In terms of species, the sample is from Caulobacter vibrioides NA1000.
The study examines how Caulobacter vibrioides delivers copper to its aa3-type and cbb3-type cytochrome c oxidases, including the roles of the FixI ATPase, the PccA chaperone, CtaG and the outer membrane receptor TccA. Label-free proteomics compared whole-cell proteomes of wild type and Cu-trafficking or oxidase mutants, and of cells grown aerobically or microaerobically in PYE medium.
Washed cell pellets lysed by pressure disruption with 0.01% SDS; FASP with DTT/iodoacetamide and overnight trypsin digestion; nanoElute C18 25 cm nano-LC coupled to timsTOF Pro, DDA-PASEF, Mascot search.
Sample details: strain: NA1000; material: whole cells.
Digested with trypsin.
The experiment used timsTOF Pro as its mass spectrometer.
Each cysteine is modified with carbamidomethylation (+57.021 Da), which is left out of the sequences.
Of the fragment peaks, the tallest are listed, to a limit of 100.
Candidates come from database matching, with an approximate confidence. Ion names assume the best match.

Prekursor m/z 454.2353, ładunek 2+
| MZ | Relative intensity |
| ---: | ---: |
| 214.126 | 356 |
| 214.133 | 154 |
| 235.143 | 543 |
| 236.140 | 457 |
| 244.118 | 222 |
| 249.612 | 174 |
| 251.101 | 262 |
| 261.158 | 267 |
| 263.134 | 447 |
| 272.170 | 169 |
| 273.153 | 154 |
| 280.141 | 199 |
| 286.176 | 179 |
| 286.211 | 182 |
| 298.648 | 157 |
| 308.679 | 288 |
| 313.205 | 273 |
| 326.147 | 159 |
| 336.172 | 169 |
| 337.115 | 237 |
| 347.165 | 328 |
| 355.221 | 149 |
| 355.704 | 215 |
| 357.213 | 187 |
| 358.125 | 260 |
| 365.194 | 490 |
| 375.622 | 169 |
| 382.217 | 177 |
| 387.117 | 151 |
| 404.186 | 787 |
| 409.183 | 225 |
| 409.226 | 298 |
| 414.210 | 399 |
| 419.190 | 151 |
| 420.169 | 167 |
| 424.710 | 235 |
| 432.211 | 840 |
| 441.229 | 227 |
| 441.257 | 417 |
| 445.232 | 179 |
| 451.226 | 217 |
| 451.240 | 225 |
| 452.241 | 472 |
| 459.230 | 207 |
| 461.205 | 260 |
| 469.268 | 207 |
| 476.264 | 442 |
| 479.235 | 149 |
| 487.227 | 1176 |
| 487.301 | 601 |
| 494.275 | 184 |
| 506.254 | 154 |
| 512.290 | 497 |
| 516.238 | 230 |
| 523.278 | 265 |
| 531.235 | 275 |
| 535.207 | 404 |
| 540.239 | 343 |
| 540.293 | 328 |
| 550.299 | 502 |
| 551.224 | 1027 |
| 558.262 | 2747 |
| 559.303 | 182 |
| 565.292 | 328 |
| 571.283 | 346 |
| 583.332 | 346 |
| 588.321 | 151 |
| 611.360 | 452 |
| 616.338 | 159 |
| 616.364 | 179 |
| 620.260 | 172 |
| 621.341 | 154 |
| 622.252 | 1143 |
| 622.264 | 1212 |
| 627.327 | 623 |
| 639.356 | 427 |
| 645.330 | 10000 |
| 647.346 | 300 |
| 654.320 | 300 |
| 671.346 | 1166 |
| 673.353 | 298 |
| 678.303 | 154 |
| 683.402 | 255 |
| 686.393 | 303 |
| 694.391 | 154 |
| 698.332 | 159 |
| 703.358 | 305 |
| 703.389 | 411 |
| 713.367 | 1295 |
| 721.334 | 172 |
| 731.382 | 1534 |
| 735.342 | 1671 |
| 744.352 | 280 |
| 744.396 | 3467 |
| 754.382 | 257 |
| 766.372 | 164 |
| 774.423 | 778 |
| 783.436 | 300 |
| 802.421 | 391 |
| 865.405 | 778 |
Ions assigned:
y5: 432.211
y6 +R: 588.321
y7 +G: 645.330
y8 +V: 744.396
b2 +YV: 263.134
b4 +GR: 476.264
b7 +PAS: 731.382
b8 +A: 802.421
y6-NH3: 571.283
b4-NH3: 459.230
b6-NH3: 627.327
b7-H2O: 713.367
a2: 235.143
a7: 703.389
a8: 774.423
precursor-H2O++: 445.232
int(GRPA): 382.217
Interpretation: YVGRPASAS
Confidence: 99%
Mods: none; Elemental formula: C39H62N12O13; Calculated mass: 906.4559 Da; Matched intensity: 41%; Backbone bonds with an ion: 6 of 8; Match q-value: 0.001; Protein's organism: Caulobacter vibrioides; Neutral mass: 906.456 Da